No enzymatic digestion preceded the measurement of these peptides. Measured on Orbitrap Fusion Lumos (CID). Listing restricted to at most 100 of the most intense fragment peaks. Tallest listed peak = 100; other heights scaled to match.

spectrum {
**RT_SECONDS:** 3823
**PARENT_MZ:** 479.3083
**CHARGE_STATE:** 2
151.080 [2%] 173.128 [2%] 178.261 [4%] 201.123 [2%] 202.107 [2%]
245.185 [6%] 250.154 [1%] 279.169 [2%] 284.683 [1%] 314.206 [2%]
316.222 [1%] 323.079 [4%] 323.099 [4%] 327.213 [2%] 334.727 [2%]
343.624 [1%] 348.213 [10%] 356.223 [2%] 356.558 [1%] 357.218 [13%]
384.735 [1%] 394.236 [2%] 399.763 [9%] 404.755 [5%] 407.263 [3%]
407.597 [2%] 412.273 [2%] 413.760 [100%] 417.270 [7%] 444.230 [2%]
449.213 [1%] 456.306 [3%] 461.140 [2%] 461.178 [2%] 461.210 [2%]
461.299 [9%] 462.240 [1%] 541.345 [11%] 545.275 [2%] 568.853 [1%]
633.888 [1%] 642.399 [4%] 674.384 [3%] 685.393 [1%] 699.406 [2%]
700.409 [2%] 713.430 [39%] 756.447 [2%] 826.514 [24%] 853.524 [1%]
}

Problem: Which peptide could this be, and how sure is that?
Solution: RTVALTALL - high, 99%

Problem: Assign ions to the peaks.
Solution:
173.128  TV-CO internal
201.123  TV internal
245.185  y2
316.222  y3
348.213  b7-H2O^2+
404.755  b8-H2O^2+
413.760  b8^2+
417.270  y4
541.345  b5
713.430  b7
826.514  b8

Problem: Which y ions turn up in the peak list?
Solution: y2, y3 and y4.